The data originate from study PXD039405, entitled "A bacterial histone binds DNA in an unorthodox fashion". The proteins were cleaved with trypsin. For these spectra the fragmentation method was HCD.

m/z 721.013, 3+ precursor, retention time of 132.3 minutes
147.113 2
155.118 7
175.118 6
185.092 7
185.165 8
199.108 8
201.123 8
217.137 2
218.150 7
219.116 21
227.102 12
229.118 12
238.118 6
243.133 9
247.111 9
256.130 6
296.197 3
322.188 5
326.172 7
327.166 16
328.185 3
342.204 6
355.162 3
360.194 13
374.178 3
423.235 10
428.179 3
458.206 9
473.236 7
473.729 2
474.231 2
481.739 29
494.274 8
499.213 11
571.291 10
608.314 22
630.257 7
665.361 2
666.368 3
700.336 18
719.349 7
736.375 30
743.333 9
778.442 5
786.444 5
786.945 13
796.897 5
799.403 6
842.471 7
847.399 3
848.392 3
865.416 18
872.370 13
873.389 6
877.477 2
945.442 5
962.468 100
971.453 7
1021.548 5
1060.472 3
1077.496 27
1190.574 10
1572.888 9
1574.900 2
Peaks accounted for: 175.118 (y1) | 185.092 (internal PS) | 199.108 (internal PE-CO) | 201.123 (internal EV-CO) | 227.102 (internal PE) | 229.118 (internal EV) | 238.118 (internal PSA-H2O) | 243.133 (internal LE) | 256.130 (internal PSA) | 322.188 (y2) | 326.172 (internal LDP) | 327.166 (internal PSAA) | 328.185 (internal VLD) | 342.204 (internal LEV) | 355.162 (internal PEQ) | 423.235 (y3) | 428.179 (b5) | 458.206 (internal PSAAM) | 481.739 (y8²⁺) | 494.274 (y4) | 499.213 (b6) | 571.291 (internal PSAAML) | 608.314 (y5) | 630.257 (b7) | 719.349 (y6-NH3) | 736.375 (y6) | 743.333 (b8) | 847.399 (y7-H2O) | 848.392 (y7-NH3) | 865.416 (y7) | 872.370 (b9) | 945.442 (y8-NH3) | 962.468 (y8) | 971.453 (b10) | 1060.472 (y9-NH3) | 1077.496 (y9) | 1190.574 (y10)
ID: GDPSAAMLEVLDPEQNATFR
Reliability: 99%
Modified residues: none | Chemical formula: C92H145N25O33S | Share of listed intensity explained: 72% | Order not fixed by the main ion series: G1-A5